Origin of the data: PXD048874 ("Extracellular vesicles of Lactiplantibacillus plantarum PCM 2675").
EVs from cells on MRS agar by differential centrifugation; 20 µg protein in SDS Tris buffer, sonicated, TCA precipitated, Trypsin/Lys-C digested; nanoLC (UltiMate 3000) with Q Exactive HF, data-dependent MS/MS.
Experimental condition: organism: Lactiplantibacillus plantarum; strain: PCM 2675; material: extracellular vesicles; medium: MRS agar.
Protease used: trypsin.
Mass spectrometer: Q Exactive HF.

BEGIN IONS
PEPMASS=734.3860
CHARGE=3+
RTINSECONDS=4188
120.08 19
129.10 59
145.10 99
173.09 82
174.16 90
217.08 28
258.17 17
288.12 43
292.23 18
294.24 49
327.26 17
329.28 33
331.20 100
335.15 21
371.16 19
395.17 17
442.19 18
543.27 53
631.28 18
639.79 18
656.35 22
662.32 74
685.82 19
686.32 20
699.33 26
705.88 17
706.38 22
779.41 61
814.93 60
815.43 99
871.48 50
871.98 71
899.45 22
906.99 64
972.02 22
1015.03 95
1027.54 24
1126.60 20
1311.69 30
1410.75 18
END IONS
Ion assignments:
m/z 120.08: imm(F)
m/z 129.10: y1-H2O
m/z 145.10: a2
m/z 173.09: b2
m/z 217.08: int. SE
m/z 288.12: int. ASE
m/z 331.20: y3
m/z 371.16: b4-H2O
m/z 442.19: b5-H2O
m/z 543.27: y5
m/z 656.35: y6
m/z 705.88: y13++
m/z 706.38: y13++ 13C
m/z 779.41: y14++
m/z 814.93: y15++
m/z 815.43: y15++ 13C
m/z 871.48: y16++
m/z 871.98: y16++ 13C
m/z 899.45: y8
m/z 906.99: y17++
m/z 1015.03: y19++
m/z 1027.54: y9
m/z 1126.60: y10
m/z 1311.69: y12
m/z 1410.75: y13
Best match: TASEALAFVNAVKDQLPDPSK
Confidence in the match: confident
Other contenders: none in contention
Elemental formula: C97H157N25O33; Monoisotopic mass: 2200.1376 Da; Error: -0.6 ppm; Explained intensity: 72%; Bonds covered: 13 of 20; Residues whose order the peaks leave open: T1-A2, S3-E4, N10-A11, D14-Q15, P17-D18, P19-K21